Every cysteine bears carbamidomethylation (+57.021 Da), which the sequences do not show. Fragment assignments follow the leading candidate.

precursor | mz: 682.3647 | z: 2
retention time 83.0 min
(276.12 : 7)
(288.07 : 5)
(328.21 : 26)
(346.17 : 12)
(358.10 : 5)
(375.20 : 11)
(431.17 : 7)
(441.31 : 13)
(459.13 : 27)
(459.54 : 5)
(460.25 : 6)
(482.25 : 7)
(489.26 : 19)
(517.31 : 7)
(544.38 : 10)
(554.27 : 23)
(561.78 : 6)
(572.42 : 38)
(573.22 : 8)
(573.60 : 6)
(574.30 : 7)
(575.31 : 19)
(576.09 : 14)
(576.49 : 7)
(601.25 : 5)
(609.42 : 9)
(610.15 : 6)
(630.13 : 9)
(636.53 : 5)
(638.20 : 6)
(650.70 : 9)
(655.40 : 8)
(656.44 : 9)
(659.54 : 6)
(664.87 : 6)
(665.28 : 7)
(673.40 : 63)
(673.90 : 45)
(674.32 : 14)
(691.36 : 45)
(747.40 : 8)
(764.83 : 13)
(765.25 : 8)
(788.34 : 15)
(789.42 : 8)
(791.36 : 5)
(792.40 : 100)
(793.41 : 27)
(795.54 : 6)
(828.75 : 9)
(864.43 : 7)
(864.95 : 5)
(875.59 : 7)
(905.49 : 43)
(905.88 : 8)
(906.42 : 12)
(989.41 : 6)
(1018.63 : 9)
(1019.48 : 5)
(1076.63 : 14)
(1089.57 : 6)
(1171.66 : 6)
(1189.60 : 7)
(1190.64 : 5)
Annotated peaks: 288.07 -> y2+ +IR, 375.20 -> y3+ +S, 489.26 -> y4+ +N, 691.36 -> y6+ +DS, 792.40 -> y7+ +T, 905.49 -> y8+ +L, 1018.63 -> y9+ +L, 575.31 -> y10++ +M, 346.17 -> b3+ +LTM, 459.13 -> b4+ +L, 572.42 -> b5+ +L, 788.34 -> b7+ +TD, 875.59 -> b8+ +S, 989.41 -> b9+ +N, 1076.63 -> b10+ +S, 1189.60 -> b11+ +I, 328.21 -> b3-H2O+, 441.31 -> b4-H2O+, 554.27 -> b5-H2O+, 655.40 -> b6-H2O+, 1171.66 -> b11-H2O+, 431.17 -> a4+, 544.38 -> a5+, 573.22 -> b5+ isotope, 789.42 -> b7+ isotope, 793.41 -> y7+ isotope, 1019.48 -> y9+ isotope, 1190.64 -> b11+ isotope
Candidates:
1) LTMLLTDSNSIR (high)
Elemental formula: C57H102N16O20S; Calculated mass: 1362.7177 Da; Intensity explained: 59%; Cleavages seen: 10 of 11; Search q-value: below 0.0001; From protein: Lysine--tRNA ligase (AB1Y20_018299, A0AB34JPL7); Species: Prymnesium parvum; Neutral mass: 1362.715 Da

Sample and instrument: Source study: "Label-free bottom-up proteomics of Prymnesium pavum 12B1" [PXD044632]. The specimen is from Prymnesium parvum. Experimental condition: strain: 12B1; material: lyophilized cell pellet; extract: tryptic peptides (urea/SDS lysate). Proteolysis: trypsin. The fragmentation method was CID, and the measurements were made on Orbitrap Fusion. Expect fragment mass errors of up to 0.5 m/z.